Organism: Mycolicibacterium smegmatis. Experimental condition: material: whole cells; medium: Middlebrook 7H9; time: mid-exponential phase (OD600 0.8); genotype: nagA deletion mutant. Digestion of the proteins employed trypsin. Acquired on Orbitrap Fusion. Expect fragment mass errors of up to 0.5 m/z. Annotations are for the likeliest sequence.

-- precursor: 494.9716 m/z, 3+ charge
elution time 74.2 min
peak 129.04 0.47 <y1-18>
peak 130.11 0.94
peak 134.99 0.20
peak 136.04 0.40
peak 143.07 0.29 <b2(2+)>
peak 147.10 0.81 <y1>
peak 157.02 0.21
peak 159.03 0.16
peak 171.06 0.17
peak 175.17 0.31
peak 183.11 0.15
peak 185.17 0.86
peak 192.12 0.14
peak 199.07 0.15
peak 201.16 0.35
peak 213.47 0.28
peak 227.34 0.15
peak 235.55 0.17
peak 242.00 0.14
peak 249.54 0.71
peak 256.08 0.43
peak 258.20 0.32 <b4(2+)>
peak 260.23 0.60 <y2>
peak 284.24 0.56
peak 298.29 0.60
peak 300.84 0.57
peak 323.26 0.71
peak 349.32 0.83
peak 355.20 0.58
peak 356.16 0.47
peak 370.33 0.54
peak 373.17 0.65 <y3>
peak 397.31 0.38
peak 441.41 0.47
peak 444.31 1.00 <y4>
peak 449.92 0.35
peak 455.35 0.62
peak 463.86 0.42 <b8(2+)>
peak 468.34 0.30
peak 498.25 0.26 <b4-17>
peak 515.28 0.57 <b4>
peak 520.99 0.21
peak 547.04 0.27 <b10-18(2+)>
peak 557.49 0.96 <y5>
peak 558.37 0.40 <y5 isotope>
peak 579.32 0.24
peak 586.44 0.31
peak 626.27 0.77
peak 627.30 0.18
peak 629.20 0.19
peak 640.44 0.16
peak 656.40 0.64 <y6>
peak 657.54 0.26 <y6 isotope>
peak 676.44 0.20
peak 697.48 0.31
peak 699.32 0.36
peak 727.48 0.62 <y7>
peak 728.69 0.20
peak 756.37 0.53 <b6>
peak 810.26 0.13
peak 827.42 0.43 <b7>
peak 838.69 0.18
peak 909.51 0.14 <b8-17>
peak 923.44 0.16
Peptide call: KRDDLQAVIALLK [0.99]
Mods: none | Monoisotopic mass: 1481.8930 Da | Precursor error: +0.0 ppm | Order taken from the database: K1-R2, L5-Q6